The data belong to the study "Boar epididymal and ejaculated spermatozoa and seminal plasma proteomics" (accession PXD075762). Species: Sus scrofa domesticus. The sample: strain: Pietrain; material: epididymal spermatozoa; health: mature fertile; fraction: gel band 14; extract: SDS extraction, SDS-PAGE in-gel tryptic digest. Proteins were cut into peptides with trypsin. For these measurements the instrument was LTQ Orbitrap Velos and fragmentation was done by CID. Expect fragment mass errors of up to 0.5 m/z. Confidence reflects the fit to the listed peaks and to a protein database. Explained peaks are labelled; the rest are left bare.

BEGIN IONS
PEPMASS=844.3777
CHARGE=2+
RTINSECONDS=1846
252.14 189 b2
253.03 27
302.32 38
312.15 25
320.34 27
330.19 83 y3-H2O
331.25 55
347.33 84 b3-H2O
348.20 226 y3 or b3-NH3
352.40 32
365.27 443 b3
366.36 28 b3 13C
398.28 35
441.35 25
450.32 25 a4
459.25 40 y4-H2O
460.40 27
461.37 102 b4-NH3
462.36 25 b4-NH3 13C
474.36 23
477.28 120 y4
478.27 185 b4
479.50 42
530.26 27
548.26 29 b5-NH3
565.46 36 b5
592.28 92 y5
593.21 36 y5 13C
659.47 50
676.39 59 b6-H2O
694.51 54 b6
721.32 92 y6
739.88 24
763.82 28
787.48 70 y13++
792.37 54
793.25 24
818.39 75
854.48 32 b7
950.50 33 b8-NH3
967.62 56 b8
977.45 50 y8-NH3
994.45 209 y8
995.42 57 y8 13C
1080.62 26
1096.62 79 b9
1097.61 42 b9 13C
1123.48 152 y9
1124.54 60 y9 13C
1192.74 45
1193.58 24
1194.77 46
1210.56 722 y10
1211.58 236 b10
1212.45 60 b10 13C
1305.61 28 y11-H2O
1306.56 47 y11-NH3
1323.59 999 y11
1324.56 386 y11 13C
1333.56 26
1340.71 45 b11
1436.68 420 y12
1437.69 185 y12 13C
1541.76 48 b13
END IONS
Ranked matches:
  NHIISEC(+57.02)LEDESNK: 0.90
Modifications: carbamidomethylation on C7; Monoisotopic mass: 1686.7519 Da; Precursor mass error: -6.6 ppm; Matched intensity: 88%; Cleavages seen: 12 of 13; Protein match: Epididymal sperm-binding protein 1 (ELSPBP1, Q7YR83); Residues: 137-150; Species: Sus scrofa; Stretches of unproven order: S12-N13